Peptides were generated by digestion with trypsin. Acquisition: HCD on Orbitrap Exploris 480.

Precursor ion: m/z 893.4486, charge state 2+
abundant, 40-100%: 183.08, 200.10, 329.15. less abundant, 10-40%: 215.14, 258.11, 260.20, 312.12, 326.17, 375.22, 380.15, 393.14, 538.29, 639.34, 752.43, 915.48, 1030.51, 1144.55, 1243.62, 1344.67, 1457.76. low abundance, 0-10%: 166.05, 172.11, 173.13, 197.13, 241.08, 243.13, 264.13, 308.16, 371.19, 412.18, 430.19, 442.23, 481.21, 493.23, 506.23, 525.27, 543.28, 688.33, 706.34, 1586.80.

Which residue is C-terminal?
Lysine, K.

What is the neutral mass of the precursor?
Mass (neutral) 1784.883 Da, computed as (m/z − 1.00728) × 2.

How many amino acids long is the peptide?
Length: 15 residues.

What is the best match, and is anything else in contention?
AQELTVNDYITYDIK
Confidence: almost certain, 99%
Runners-up: nothing close

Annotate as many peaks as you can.
a(2) 172.11
b(2)-NH3 183.08
int LT-H2O 197.13
b(2) 200.10
int LT 215.14
int EL 243.13
int QE 258.11
y(2) 260.20
b(3)-NH3 312.12
b(3) 329.15
int QEL 371.19
y(3) 375.22
int TYD 380.15
int NDY 393.14
int TVND 430.19
b(4) 442.23
int DYIT 493.23
int NDYI 506.23
b(5)-H2O 525.27
y(4) 538.29
b(5) 543.28
y(5) 639.34
y(7) 915.48
y(8) 1030.51
y(9) 1144.55
y(10) 1243.62
y(11) 1344.67
y(12) 1457.76
y(13) 1586.80

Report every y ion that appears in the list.
y2, y3, y4, y5, y7, y8, y9, y10, y11, y12 and y13.

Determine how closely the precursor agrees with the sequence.
The error is -0.3 ppm, given a calculated m/z of 893.4489.